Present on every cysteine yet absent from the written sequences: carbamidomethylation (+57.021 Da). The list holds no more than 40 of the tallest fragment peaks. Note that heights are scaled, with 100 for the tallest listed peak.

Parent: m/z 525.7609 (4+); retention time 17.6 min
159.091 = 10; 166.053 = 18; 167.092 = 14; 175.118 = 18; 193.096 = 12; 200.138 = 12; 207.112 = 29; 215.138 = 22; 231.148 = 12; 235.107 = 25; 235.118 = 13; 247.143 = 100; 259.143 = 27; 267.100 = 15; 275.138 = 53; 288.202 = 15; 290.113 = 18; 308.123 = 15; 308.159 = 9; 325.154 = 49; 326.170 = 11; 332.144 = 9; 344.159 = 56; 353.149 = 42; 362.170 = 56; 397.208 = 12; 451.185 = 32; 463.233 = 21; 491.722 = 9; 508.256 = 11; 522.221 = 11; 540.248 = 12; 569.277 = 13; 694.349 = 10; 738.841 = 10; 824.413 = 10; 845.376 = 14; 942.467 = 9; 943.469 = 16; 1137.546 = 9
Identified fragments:
* 845.38 = y6
* 491.72 = y7²⁺ +H
* 540.25 = y8²⁺ +P
* 259.14 = b2-NH3
* 159.09 = immonium W
Best hit: KFFQEEVIPHHTEW(ox)EK
Estimated probability: 30%

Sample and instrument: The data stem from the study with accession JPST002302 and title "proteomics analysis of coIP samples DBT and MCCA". Material from Mus musculus was analysed. Sample details: genotype: wild type; treatment: anti-MCCA antibody pull-down. Digested with trypsin. The peptide ions were fragmented by HCD; the mass spectrometer was Q Exactive.